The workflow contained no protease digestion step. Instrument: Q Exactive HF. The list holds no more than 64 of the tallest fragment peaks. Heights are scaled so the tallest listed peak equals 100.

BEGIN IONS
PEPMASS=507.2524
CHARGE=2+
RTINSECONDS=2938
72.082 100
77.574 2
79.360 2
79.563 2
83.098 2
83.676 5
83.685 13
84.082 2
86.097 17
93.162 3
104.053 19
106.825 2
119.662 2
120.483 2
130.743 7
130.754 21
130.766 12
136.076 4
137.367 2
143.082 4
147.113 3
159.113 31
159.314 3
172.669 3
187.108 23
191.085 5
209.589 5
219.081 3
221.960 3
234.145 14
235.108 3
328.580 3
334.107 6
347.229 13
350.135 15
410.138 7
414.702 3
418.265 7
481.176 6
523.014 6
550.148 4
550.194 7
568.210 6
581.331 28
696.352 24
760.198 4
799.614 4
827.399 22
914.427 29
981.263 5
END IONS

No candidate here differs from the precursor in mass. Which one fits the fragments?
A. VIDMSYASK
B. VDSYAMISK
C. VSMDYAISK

Option C: VSMDYAISK.

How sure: very high, 99%
Marked peaks: imm(V) = 72.082, a2 = 159.113, y8 = 914.427, y5 = 581.331, y6 = 696.352, b2 = 187.108, y7 = 827.399, imm(M) = 104.053, imm(L/I) = 86.097, DYA internal = 350.135, y2 = 234.145, y3 = 347.229, MDY internal = 410.138, y4 = 418.265, MDYA internal = 481.176, SMD internal = 334.107, SM-CO internal = 191.085, imm(Y) = 136.076, y1 = 147.113, SM internal = 219.081, YA internal = 235.108, imm(K-NH3) = 84.082